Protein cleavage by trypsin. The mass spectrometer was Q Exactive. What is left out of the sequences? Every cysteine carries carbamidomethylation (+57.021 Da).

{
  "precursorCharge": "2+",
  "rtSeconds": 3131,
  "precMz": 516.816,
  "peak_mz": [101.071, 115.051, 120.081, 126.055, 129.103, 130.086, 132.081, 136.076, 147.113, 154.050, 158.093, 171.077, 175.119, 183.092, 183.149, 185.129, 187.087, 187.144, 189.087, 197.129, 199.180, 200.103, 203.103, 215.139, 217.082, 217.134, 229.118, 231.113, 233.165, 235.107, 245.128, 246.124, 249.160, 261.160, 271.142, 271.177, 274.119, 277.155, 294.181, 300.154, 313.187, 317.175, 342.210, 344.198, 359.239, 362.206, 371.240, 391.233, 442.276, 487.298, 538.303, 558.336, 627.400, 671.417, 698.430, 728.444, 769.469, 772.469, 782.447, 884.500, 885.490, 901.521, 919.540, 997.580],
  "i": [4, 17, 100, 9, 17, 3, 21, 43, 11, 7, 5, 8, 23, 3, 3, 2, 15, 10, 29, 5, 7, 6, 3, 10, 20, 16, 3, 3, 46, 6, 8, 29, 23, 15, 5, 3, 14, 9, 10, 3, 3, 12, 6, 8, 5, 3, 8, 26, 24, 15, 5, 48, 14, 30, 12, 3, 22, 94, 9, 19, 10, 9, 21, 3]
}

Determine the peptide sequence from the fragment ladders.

For precursor m/z 516.816 and charge 2+: neutral mass 1031.617 Da.

Start at 19.018 (water plus a proton) and follow the y series from the C-terminus:
y1 175.119: +156.101 = R
y3 359.239: +184.120 = a gap that fits A + L/I (order open)
y4 487.298: +128.059 = Q
y5 558.336: +71.038 = A
y6 671.417: +113.081 = L/I
y7 772.469: +101.052 = T
y8 919.540: +147.071 = F
Mass difference, last y ion to MH+: 113.08 = L/I

b ladder, read from the N-terminal end, beginning with a proton (1.007):
b2 261.160: +260.153 = a gap that fits F + L/I (order open)
b3 362.206: +101.046 = T

So far the sequence reads LFTLAQ[184.120]R, with masses in place of the unread parts. Any L could be I.

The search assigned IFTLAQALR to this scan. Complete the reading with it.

- AL: calculated 184.121, observed 184.120
Calculated mass 1031.613 Da; observed 1031.617 Da.

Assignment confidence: very strong
What each peak is: Q immonium 101.071, F immonium 120.081, y1-NH3 158.093, y1 175.119, int. LA 185.129, int. TL-CO 187.144, int. TL-H2O 197.129, int. AQ 200.103, int. TL 215.139, a2 233.165, b2 261.160, int. AQA 271.142, y2-NH3 271.177, int. LAQ 313.187, y3-NH3 342.210, b3-H2O 344.198, y3 359.239, b3 362.206, y4 487.298, y5 558.336, y6 671.417, y7 772.469, y8-H2O 901.521, y8 919.540
Likely co-fragmented peptide: SWYLIDAAGKPLGR, 3+, precursor 516.29. Ions: b2 274.119, y4 442.276, y7 698.430, y8 769.469, y9 884.500, y10 997.580